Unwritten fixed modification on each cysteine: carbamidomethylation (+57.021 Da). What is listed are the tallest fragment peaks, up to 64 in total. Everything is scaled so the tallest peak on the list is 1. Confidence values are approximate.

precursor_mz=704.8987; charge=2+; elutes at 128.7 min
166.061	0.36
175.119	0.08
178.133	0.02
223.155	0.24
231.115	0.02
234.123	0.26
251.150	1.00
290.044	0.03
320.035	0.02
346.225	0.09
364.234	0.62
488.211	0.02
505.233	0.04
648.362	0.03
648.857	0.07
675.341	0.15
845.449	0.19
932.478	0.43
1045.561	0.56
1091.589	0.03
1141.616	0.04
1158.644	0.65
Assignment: IHLLSGLGINSER
Posterior probability: 99%
Chemical formula: C61H105N19O19 | Precursor error: -0.4 ppm | Share of listed intensity explained: 84% | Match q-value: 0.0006 | Residues whose order the peaks leave open: G6-L7, G8-I9, N10-E12
Identified fragments: 175.119 y1, 505.233 y4, 675.341 y6, 845.449 y8, 932.478 y9, 1045.561 y10, 1158.644 y11, 648.362 y12++, 251.150 b2, 364.234 b3, 488.211 y4-NH3, 1141.616 y11-NH3, 346.225 b3-H2O, 223.155 a2

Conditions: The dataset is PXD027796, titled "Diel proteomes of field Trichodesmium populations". Hand-picked colonies rinsed in filtered seawater, collected on 0.2 µm filters and flash frozen; SDS protein extraction, tube-gel trypsin digestion; 4 h C18 nanoLC gradient on a Q Exactive HF, MS1 m/z 380-1280, data-dependent acquisition. Sample details: organism: Trichodesmium; material: colonies of mixed morphology; setting: open ocean surface, subtropical Atlantic; extract: SDS protein extract, tryptic digest. Protease: trypsin. Source instrument: Q Exactive HF.